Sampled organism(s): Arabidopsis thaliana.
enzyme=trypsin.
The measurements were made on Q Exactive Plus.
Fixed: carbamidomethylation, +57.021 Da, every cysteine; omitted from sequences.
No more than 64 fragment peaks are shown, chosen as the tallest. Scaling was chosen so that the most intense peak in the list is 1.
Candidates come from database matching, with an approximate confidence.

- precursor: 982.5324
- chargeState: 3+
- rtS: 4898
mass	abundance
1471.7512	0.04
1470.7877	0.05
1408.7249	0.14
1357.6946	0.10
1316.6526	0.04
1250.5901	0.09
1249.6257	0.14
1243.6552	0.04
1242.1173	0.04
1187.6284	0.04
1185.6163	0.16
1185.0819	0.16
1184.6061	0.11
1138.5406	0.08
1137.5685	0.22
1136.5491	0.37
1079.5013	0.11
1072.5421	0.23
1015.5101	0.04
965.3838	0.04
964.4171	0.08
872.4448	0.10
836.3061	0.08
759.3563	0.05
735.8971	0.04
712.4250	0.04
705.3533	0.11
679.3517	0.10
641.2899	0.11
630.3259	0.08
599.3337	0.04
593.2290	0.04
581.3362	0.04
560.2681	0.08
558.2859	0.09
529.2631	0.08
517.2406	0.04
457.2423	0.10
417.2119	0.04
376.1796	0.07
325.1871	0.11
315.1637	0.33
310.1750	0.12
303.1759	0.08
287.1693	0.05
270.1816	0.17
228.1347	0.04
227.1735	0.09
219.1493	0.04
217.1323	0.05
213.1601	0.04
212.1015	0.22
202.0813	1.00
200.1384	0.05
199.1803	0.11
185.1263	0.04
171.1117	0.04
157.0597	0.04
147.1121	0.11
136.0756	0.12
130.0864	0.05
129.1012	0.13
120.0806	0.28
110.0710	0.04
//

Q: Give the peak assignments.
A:
| m/z | ion |
|---|---|
| 147.11 | y1 |
| 310.18 | y2 |
| 457.24 | y3 |
| 558.29 | y4 |
| 705.35 | y5 |
| 1136.55 | y10 |
| 1249.63 | y11 |
| 171.11 | b2 |
| 270.18 | b3 |
| 599.33 | b6 |
| 712.43 | b7 |
| 1357.69 | b12 |
| 679.35 | b12(2+) |
| 1470.79 | b13 |
| 735.90 | b13(2+) |
| 129.10 | y1-18 |
| 130.09 | y1-17 |
| 1072.54 | y10-64 |
| 560.27 | y10-17(2+) |
| 581.34 | b6-18 |
| 228.13 | int(LGG) |
| 517.24 | int(KCDI) |
| 120.08 | F immonium |
| 136.08 | Y immonium |

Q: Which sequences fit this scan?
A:
* IGVIESLLEKCDILLLGGGM(ox)IFTFYK [secure]

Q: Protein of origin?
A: Phosphoglycerate kinase 1, chloroplastic (PGK1, Q9LD57), residues 282 to 307 (other genes whose proteins hold it: 2).

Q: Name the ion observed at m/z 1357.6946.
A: The ion b12 accounts for m/z 1357.6946: the first 12 residues (IGVIESLLEKCD), charge 1+.